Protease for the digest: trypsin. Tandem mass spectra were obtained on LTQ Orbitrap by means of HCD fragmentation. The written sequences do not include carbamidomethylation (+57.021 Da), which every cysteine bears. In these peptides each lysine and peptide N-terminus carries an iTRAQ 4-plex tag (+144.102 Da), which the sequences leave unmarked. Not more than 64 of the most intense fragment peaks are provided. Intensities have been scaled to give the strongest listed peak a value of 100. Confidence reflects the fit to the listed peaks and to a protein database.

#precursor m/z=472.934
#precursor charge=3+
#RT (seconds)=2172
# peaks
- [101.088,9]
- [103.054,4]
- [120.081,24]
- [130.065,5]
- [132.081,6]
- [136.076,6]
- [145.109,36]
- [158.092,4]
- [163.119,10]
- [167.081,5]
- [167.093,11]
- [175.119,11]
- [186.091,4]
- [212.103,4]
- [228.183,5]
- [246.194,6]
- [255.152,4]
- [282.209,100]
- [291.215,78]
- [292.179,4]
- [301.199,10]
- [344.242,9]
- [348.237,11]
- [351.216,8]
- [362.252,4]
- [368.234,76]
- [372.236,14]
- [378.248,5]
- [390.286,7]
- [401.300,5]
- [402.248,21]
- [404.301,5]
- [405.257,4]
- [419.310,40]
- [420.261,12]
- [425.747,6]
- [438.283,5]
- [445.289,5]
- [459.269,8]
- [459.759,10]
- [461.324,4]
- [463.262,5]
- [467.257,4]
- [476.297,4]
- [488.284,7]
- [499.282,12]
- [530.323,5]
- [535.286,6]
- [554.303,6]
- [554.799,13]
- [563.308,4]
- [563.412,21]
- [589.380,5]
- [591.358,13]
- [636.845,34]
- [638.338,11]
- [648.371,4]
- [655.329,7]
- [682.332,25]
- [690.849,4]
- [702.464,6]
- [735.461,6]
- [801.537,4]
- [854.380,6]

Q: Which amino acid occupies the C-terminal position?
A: Lysine (K).

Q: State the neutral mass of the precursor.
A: The calculation (m/z − 1.00728) × 3 returns 1415.780 Da.

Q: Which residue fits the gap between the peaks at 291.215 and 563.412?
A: gap=272.197; residue=lysine (K) with an iTRAQ 4-plex tag; residue mass=272.197

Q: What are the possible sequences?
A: FQFDGDKK
How sure: 99%

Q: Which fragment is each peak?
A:
282.209,y2^2+
291.215,y1
368.234,y4^2+
145.109,intact tag
682.332,b4
120.081,imm F
563.412,y2
554.799,y7-NH3^2+
499.282,y6^2+
854.380,b6
735.461,y4
554.303,y7-H2O^2+
425.747,y5^2+
292.179,b1
467.257,precursor-NH3^3+
563.308,y7^2+